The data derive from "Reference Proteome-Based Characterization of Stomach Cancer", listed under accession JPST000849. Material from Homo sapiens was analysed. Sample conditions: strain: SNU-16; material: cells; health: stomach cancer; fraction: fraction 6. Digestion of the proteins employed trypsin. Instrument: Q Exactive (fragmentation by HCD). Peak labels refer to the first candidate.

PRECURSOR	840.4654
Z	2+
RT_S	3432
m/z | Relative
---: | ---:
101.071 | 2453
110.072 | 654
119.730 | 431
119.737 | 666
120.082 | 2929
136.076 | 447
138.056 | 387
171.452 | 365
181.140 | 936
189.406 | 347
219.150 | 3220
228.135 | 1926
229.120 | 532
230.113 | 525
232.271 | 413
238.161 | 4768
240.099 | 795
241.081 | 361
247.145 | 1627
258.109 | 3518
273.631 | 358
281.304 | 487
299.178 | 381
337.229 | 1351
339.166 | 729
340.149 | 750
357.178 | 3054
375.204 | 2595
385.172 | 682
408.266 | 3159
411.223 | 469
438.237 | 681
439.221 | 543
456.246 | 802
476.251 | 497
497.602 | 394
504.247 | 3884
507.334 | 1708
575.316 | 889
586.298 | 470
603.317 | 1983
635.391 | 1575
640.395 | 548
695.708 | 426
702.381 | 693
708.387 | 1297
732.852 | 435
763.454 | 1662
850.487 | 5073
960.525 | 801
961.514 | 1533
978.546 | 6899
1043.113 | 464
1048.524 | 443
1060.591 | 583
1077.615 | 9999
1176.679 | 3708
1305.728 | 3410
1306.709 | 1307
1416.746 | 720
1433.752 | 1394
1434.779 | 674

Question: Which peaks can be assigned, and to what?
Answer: 1077.615 [y10] | 978.546 [y9] | 850.487 [y8] | 238.161 [y2] | 504.247 [b4] | 1176.679 [y11] | 258.109 [internal-QE] | 1305.728 [y12] | 219.150 [a2] | 408.266 [y4] | 357.178 [internal-VQE] | 120.082 [imm F] | 375.204 [b3] | 101.071 [imm Q] | 603.317 [b5] | 228.135 [internal-VQ] | 507.334 [y5] | 763.454 [y7] | 247.145 [b2] | 635.391 [y6] | 961.514 [y9-NH3] | 337.229 [y3] | 708.387 [y13-H2O++] | 181.140 [y1] | 575.316 [a5] | 456.246 [internal-VQEV] | 960.525 [y9-H2O] | 240.099 [internal-QE-H2O] | 339.166 [internal-VQE-H2O] | 1416.746 [y13-NH3] | 702.381 [b6] | 1060.591 [y10-NH3] | 229.120 [internal-EV] | 230.113 [internal-QE-CO] | 476.251 [a4]

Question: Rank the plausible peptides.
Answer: {"FVQEVVQSQQVAVGR(+6)": "high"}